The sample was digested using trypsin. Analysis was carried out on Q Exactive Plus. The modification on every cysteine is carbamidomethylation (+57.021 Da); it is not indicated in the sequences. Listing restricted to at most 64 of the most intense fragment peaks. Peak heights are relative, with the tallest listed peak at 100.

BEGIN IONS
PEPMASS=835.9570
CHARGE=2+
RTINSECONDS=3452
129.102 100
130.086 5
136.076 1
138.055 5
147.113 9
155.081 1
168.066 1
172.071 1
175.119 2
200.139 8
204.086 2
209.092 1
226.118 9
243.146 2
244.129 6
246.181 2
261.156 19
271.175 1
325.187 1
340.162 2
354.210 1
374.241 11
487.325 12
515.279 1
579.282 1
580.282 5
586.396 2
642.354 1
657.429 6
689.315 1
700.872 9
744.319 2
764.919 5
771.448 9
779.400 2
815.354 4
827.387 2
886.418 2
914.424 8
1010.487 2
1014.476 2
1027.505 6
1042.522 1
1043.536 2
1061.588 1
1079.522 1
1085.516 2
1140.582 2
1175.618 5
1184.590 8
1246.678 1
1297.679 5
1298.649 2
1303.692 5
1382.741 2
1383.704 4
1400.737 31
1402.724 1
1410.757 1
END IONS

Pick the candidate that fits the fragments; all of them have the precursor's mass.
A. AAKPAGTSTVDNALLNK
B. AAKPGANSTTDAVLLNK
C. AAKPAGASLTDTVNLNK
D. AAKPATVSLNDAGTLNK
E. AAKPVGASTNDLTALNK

The answer is B, AAKPGANSTTDAVLLNK. Matches (b and y ions) = 13 for A, 19 for B, 11 for C, 10 for D and 10 for E.

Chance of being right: 0.99
Identified fragments: 147.113: y1; 261.156: y2; 374.241: y3; 487.325: y4; 586.396: y5; 657.429: y6; 1061.588: y10; 1175.618: y11; 1246.678: y12; 1303.692: y13; 1400.737: y14; 700.872: y14++; 764.919: y15++; 271.175: b3; 1014.476: b11; 1085.516: b12; 1184.590: b13; 1297.679: b14; 1410.757: b15; 129.102: y1-H2O; 130.086: y1-NH3; 243.146: y2-H2O; 244.129: y2-NH3; 1382.741: y14-H2O; 1383.704: y14-NH3; 155.081: int. PG; 200.139: int. AK; 226.118: int. PGA; 340.162: int. PGAN; 354.210: int. AKPG